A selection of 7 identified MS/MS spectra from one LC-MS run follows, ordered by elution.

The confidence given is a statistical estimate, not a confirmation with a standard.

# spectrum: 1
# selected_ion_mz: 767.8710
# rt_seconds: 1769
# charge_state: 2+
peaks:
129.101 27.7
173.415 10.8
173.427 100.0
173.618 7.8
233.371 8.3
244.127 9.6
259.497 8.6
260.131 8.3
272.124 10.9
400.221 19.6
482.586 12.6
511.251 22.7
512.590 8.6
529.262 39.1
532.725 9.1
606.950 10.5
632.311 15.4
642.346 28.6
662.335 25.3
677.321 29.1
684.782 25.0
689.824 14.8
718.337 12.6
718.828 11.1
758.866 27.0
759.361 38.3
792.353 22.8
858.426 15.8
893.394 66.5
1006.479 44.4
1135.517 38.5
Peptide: VGDKEITDNSNQSK
How sure: 0.99
Mods: none | Matched intensity: 66% | Bond coverage: 8 of 13
Peak identities: a2 (129.101), a3 (244.127), b3 (272.124), b4 (400.221), b5-H2O (511.251), b5 (529.262), y11++ (632.311), b6 (642.346), y6 (677.321), y12++ (689.824), y13++ (718.337), precursor-H2O++ (758.866), precursor-NH3++ (759.361), y7 (792.353), b8 (858.426), y8 (893.394), y9 (1006.479), y10 (1135.517)

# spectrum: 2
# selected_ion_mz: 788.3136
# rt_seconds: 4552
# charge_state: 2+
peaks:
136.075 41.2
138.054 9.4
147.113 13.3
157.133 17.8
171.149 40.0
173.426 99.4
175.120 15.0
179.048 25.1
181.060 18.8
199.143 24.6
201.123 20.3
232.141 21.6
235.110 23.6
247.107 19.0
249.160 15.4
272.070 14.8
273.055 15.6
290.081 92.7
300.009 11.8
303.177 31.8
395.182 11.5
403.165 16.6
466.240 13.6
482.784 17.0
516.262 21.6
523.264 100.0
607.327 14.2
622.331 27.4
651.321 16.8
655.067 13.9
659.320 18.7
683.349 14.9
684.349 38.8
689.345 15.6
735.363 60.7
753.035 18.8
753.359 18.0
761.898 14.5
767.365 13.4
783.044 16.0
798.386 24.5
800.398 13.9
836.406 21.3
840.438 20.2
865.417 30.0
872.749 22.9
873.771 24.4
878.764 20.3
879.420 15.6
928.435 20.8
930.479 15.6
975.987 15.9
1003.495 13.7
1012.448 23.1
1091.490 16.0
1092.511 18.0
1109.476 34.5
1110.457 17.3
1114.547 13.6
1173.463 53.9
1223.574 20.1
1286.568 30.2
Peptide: C[+58.0055]QLC[+58.0055]M[+15.9949]ENVGYAGR
How sure: 0.90
Peak identities: immonium Y (136.075), y1 (175.120), y2 (232.141), b2-H2O (272.070), b2-NH3 (273.055), b2 (290.081), y3 (303.177), b3 (403.165), y4 (466.240), y5 (523.264), y6 (622.331), y8 (865.417), y9 (1012.448), y10-CH4SO (1109.476), y10 (1173.463)

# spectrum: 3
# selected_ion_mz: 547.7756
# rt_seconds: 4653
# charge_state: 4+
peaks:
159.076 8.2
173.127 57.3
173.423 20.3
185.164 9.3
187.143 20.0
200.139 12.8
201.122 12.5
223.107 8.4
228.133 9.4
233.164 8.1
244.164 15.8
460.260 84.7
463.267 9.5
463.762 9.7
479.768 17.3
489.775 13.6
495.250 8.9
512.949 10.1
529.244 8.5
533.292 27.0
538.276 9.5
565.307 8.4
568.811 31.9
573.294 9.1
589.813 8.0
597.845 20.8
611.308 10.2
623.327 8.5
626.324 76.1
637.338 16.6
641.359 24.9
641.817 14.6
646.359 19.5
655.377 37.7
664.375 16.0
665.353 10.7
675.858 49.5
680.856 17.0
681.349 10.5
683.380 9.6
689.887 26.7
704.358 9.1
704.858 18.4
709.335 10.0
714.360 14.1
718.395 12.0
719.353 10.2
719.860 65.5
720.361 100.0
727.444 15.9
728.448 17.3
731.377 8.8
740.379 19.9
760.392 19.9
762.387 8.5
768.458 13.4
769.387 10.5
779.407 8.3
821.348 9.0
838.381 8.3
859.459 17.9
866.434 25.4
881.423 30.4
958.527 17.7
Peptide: FLGNNYEVDASGGHVRDLPK
How sure: 0.90
Mods: none | Matched intensity: 23% | Bond coverage: 8 of 19
Peak identities: a2 (233.164), y2 (244.164), y9++ (489.775), b5-NH3 (529.244), y10++ (533.292), y11++ (568.811), y12++ (626.324), y13++ (675.858), b6 (709.335), y6 (727.444), y14-H2O++ (731.377), y14++ (740.379), b7-NH3 (821.348)

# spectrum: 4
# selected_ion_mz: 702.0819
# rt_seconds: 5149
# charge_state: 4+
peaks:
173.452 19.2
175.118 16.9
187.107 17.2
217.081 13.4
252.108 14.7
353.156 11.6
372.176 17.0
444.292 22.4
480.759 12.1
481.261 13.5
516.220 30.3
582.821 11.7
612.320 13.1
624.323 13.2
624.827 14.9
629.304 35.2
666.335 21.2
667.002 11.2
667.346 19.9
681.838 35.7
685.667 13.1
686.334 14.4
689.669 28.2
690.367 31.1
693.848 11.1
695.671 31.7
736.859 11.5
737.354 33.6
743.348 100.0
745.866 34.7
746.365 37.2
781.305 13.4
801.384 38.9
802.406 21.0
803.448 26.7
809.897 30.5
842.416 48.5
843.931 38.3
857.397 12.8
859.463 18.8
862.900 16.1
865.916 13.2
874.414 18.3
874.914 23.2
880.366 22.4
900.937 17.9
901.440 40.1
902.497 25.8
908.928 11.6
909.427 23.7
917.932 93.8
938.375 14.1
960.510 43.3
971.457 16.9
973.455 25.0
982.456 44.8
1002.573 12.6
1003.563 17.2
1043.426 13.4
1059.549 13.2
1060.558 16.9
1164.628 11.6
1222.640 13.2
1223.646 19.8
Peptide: NHTYINVESEQQDEDSILSHYKR
How sure: 0.99
Mods: none | Matched intensity: 57% | Bond coverage: 16 of 22 | Species: Enterocloster hominis
Peak identities: y1 (175.118), int(ES) (217.081), b2 (252.108), b3 (353.156), b6++ (372.176), b4 (516.220), y10++ (624.323), y10++ isotope (624.827), b5 (629.304), y11++ (681.838), y5 (690.367), y12-H2O++ (736.859), y12-NH3++ (737.354), b6 (743.348), y12++ (745.866), y12++ isotope (746.365), y13-NH3++ (801.384), y6 (803.448), y13++ (809.897), b7 (842.416), y14++ (874.414), y14++ isotope (874.914), y15-H2O++ (908.928), y15-NH3++ (909.427), y15++ (917.932), b8 (971.457), y16-H2O++ (973.455), y16++ (982.456), y8 (1003.563)

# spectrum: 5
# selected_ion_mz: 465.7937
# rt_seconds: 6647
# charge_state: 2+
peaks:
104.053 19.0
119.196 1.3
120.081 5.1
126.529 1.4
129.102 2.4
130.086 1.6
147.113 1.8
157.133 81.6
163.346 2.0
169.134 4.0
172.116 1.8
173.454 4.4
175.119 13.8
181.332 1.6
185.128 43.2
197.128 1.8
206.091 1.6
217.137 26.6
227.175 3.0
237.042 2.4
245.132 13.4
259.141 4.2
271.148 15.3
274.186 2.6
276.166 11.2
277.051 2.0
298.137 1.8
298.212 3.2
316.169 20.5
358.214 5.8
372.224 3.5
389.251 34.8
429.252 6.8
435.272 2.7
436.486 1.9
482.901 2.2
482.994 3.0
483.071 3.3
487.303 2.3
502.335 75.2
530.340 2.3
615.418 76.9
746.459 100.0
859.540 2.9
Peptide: ALMLLLTR
How sure: 0.99
Mods: none | Matched intensity: 88% | Bond coverage: 7 of 7 | Species: [Clostridium] asparagiforme
Peak identities: immonium M (104.053), a2 (157.133), y1 (175.119), b2 (185.128), int(LM-CO) (217.137), int(LL) (227.175), int(LM) (245.132), y2-NH3 (259.141), y2 (276.166), b3 (316.169), int(LML) (358.214), y3-NH3 (372.224), y3 (389.251), b4 (429.252), y4 (502.335), y5 (615.418), y6 (746.459), y7 (859.540)

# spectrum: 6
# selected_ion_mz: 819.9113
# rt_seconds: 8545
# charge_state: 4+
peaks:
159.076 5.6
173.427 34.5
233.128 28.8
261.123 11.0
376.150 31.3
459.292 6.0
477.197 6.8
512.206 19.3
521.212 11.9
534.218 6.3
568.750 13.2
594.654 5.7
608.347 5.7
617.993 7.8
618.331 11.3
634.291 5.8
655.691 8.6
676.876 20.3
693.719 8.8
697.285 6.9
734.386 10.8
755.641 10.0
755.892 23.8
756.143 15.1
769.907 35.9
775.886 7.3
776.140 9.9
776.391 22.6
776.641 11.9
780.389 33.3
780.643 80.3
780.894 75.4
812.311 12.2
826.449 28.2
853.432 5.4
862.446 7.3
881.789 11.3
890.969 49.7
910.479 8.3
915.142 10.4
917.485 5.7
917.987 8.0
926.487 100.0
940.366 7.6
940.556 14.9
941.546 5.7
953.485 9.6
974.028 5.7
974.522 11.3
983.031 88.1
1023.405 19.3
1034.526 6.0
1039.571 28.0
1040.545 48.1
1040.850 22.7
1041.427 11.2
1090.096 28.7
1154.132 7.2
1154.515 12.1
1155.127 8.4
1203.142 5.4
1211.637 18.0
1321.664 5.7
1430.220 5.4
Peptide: GTPYDTGYDQTLLAEIADHFQPIRDQALK
How sure: 0.99
Mods: none | Matched intensity: 67% | Bond coverage: 18 of 28 | Species: [Clostridium] asparagiforme
Peak identities: b2 (159.076), int(PY-CO) (233.128), int(PY) (261.123), int(PYD) (376.150), y4 (459.292), int(TPYD) (477.197), b5 (534.218), y10++ (608.347), y16+++ (617.993), y16+++ isotope (618.331), y17+++ (655.691), y11++ (676.876), int(PYDTGY) (697.285), y12++ (734.386), y13++ (769.907), y27++++ (780.389), y27++++ isotope (780.643), y27++++ 2nd isotope (780.894), y14++ (826.449), y22+++ (862.446), y15++ (890.969), y24+++ (915.142), y16-H2O++ (917.485), y16-H2O++ isotope (917.987), y16++ (926.487), y8 (940.556), y25+++ (953.485), y17-H2O++ (974.028), y17-NH3++ (974.522), y17++ (983.031), y18++ (1039.571), y19++ (1090.096), y20++ (1154.132), y21++ (1211.637)

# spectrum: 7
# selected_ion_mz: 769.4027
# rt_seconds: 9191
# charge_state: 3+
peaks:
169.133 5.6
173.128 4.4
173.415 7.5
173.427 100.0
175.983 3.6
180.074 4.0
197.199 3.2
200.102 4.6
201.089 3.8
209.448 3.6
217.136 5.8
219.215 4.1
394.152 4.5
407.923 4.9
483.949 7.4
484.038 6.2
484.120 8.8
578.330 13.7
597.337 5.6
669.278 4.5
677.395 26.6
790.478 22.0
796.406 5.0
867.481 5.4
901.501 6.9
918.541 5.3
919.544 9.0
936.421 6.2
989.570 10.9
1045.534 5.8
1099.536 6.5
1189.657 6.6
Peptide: LMTLGLTEEEAEAQIVNGFLK
How sure: 0.90
Mods: none | Matched intensity: 32% | Bond coverage: 6 of 20
Peak identities: a2 (217.136), y5 (578.330), y6 (677.395), y7 (790.478), y8-NH3 (901.501), y8 (918.541), y9 (989.570), b10-H2O (1099.536), y11 (1189.657)

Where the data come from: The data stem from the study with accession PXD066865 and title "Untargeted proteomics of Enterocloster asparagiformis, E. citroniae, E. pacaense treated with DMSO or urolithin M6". Sample details: material: cell lysate; treatment: vehicle (DMSO); time: 4 h. Protein cleavage by trypsin. Source instrument: Orbitrap Fusion.